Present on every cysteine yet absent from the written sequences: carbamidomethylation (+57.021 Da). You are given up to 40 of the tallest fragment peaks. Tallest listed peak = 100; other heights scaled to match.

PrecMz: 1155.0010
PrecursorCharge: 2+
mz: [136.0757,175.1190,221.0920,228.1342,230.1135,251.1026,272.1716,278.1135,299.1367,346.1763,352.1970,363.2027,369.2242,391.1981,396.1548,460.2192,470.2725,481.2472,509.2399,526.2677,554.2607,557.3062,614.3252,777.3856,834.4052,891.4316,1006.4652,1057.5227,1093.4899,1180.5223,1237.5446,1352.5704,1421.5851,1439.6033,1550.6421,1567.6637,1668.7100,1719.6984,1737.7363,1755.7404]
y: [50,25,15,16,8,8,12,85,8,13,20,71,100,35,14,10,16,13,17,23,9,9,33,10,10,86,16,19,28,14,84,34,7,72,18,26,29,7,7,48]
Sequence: YGGLYSTQSDGSSDGGYGSTPPR (prob. 0.99)
Chemical formula: C97H141N27O39
Intensity explained: 91%
Neutral mass: 2307.987 Da
Order taken from the database: Y1-G2
Assignments: 136.0757 [Y immonium], 175.1190 [y1], 221.0920 [b2], 228.1342 [internal GGL], 230.1135 [internal TQ], 251.1026 [internal YS], 272.1716 [y2], 278.1135 [b3], 352.1970 [y3-NH3], 363.2027 [a4], 369.2242 [y3], 391.1981 [b4], 470.2725 [y4], 526.2677 [a5], 554.2607 [b5], 557.3062 [y5], 614.3252 [y6], 777.3856 [y7], 834.4052 [y8], 891.4316 [y9], 1006.4652 [y10], 1093.4899 [y11], 1180.5223 [y12], 1237.5446 [y13], 1352.5704 [y14], 1421.5851 [y15-H2O], 1439.6033 [y15], 1550.6421 [y16-NH3], 1567.6637 [y16], 1668.7100 [y17], 1737.7363 [y18-H2O], 1755.7404 [y18]

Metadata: Organisms in this study: Spodoptera frugiperda and Trichoplusia ni. Digestion was done with trypsin. Fragment m/z values are singly charged equivalents where a charge could be assigned, and as recorded otherwise.